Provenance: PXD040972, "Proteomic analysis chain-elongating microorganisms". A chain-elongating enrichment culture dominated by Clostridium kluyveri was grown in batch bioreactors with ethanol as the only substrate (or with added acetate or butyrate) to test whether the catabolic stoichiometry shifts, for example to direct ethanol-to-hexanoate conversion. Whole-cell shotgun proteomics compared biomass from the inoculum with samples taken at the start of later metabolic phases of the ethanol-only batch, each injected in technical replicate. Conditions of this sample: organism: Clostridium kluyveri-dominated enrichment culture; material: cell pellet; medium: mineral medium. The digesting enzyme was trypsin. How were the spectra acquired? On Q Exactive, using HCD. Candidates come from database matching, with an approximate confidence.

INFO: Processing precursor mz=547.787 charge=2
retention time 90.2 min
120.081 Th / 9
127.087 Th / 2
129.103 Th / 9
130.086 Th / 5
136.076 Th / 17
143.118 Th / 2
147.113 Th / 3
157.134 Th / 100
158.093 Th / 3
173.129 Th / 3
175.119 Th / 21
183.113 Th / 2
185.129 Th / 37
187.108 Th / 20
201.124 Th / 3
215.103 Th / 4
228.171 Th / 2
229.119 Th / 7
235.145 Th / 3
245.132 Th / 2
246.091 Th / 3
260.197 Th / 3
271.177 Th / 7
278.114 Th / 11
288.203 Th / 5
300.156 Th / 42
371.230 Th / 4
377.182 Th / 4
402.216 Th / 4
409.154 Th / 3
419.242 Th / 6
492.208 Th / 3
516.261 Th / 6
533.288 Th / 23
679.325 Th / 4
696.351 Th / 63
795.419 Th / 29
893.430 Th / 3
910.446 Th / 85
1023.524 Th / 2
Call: ALDVYNMLR
Confidence in the match: 99%
Mods: none
Chemical formula: C48H79N13O14S
Calculated mass: 1093.5590 Da
Bonds covered: 8 of 8
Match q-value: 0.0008
Order not fixed by the main ion series: none
Marked peaks:
mz,ion
136.076,Imm-Y
157.134,a2
158.093,y1-17
175.119,y1
185.129,b2
187.108,internal-DV-28
201.124,internal-LD-28
215.103,internal-DV
229.119,internal-LD
245.132,internal-ML
246.091,internal-NM
271.177,y2-17
278.114,internal-YN
288.203,y2
300.156,b3
377.182,internal-VYN
402.216,y3-17
409.154,internal-YNM
419.242,y3
492.208,internal-DVYN
516.261,y4-17
533.288,y4
679.325,y5-17
696.351,y5
795.419,y6
910.446,y7
1023.524,y8